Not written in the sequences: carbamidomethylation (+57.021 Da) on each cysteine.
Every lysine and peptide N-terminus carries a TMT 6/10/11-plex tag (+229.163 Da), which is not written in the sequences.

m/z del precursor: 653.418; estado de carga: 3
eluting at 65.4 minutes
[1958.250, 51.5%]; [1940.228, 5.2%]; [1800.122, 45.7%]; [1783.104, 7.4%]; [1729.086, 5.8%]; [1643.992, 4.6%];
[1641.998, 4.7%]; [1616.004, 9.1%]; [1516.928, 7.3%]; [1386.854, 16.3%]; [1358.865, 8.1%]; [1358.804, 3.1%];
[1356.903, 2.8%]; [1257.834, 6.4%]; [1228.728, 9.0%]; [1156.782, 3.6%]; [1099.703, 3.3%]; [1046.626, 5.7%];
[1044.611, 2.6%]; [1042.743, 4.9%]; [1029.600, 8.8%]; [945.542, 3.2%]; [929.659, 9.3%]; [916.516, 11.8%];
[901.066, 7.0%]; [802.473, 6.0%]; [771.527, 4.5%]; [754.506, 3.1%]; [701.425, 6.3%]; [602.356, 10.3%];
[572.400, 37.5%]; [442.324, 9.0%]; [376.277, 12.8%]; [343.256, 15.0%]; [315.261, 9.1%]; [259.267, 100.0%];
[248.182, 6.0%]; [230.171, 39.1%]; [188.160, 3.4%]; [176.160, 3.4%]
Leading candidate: LVCVTNLKPVK
Assignment confidence: confident, 99%
Calculated mass: 1957.2367 Da
Intensity explained: 56%
Bond coverage: 9 of 10
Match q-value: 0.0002
From protein: Methionine--tRNA ligase (metG, P37465)
Species: Bacillus subtilis
Precursor neutral mass: 1957.232 Da
Order taken from the database: P9-V10
Peak identities:
- y1+, 376.277
- y3+, 572.400
- y4+, 929.659
- y5+, 1042.743
- y6+, 1156.782
- y7+, 1257.834
- y8+, 1356.903
- y9+, 1516.928
- y10+, 1616.004
- b1+, 343.256
- b2+, 442.324
- b3+, 602.356
- b4+, 701.425
- b5+, 802.473
- b6+, 916.516
- b7+, 1029.600
- b8+, 1386.854
- a1+, 315.261
- a8+, 1358.865
- precursor+, 1958.250
- cleaved tag, 230.171

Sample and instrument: Organism of origin: Bacillus subtilis PY79. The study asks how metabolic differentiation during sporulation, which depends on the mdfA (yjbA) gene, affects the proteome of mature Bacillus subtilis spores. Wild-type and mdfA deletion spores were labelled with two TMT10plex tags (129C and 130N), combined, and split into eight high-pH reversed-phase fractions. Sample conditions: strain: PY79; material: mature spores; extract: high pH reversed-phase peptide fraction; fraction: 8. Enzymatic digestion was performed using trypsin. Recorded on Orbitrap Fusion.